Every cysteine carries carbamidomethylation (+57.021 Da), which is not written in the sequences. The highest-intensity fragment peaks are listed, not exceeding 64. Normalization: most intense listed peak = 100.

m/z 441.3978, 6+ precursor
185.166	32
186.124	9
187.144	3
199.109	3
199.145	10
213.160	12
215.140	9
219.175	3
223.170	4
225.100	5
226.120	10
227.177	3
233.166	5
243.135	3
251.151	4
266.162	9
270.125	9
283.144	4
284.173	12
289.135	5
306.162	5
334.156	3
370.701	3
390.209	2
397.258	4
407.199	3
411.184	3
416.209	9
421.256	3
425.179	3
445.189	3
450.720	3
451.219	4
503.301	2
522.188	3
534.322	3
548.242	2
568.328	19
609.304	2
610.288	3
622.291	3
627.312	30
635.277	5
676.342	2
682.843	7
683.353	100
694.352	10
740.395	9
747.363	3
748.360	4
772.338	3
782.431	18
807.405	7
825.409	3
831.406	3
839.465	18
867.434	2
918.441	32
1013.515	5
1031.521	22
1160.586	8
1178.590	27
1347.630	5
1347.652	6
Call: VLGKPQTDPTLEWFLSHCHIHK
Confidence in the match: 0.99
Molecular formula: C121H183N33O32S; Theoretical neutral mass: 2642.3428 Da; Intensity explained: 47%; Backbone bonds with an ion: 12 of 21; Protein match: Catabolite activator protein (crp, A0A094XFJ0); Location: 2-23; Precursor neutral mass: 2642.343 Da; Residues whose order the peaks leave open: V1-L2, G3-D8, P9-L11, H21-K22
Interpreted peaks: 185.166 [a2]; 918.441 [y7]; 627.312 [internal-PTLEW]; 1178.590 [y9]; 1031.521 [y8]; 839.465 [b8]; 284.173 [y2]; 213.160 [b2]; 694.352 [y5]; 266.162 [y2-H2O]; 416.209 [y6 2+]; 1160.586 [y9-H2O]; 682.843 [y10 2+]; 1347.652 [y10-NH3]; 1013.515 [y8-H2O]; 451.219 [y7-H2O 2+ M+1]; 397.258 [y3]; 450.720 [y7-H2O 2+]; 534.322 [y4]; 747.363 [y11 2+]; 831.406 [y6]; 411.184 [internal-CHI]; 522.188 [internal-SHCH]; 548.242 [internal-HCHI]

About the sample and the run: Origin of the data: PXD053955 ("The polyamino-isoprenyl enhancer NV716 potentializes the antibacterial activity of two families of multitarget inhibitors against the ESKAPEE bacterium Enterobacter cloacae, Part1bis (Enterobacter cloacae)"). The specimen is from Enterobacter cloacae. Proteolysis was carried out with trypsin. Analysis was carried out on Q Exactive Plus. Multiply charged fragments may be listed at their singly charged m/z, since the data were charge-deconvoluted.